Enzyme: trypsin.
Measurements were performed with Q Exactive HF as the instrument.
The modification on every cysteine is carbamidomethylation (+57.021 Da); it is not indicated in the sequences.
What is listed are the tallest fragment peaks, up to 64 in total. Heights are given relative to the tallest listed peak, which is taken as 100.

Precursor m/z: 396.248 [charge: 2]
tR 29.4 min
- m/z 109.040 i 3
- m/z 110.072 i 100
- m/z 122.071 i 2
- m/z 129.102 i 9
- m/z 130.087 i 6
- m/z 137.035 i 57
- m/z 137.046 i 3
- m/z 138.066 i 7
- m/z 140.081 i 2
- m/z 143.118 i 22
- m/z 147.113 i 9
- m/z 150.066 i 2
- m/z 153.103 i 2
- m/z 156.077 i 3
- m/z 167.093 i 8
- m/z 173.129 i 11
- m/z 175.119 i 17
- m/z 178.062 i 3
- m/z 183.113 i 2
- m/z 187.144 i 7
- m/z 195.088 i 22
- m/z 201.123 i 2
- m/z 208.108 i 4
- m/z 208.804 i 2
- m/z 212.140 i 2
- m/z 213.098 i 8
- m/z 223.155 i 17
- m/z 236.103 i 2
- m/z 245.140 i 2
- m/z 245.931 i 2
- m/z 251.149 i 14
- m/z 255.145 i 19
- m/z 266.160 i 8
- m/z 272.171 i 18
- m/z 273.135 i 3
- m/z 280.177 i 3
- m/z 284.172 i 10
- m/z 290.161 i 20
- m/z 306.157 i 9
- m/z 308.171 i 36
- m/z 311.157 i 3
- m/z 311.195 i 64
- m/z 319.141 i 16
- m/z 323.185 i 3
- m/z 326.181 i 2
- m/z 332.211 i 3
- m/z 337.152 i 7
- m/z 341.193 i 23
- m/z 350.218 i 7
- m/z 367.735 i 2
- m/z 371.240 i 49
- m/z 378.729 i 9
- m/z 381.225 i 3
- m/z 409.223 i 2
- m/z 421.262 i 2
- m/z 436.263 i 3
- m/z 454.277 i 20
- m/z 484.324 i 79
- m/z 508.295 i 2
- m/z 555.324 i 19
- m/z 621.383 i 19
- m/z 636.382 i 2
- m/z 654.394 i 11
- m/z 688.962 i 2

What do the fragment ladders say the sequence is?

Charge 2+ and m/z 396.248 put the neutral mass of the precursor at 790.481 Da.

We read the y series from the C-terminus, starting from water plus a proton (19.018):
y1 175.119: +156.101 = R
y2 272.171: +97.052 = P
y3 371.240: +99.069 = V
y4 484.324: +113.084 = L/I
y5 621.383: +137.059 = H
Step from the final y ion to the whole peptide (MH+): 170.11 = tentatively A + V, or G + L/I, order unknown

The steps fix [gap 170.11]HLVPR, where a mass stands for residues that they leave open. Any L could be I.

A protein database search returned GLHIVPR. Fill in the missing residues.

170.11 Da is GL, whose residues add up to 170.106.
Peptide mass: 790.481 Da (calculated).

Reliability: almost certain
Identified fragments: 175.119 is y1 +R; 272.171 is y2 +P; 371.240 is y3 +V; 484.324 is y4 +I; 621.383 is y5 +H; 311.195 is y5²⁺; 367.735 is y6²⁺ +L; 308.171 is b3 +GLH; 255.145 is y2-NH3; 153.103 is b2-H2O; 290.161 is b3-H2O; 143.118 is a2; 280.177 is a3; 223.155 is internal-LH-CO; 251.149 is internal-LH; 350.218 is internal-HIV; 110.072 is immonium H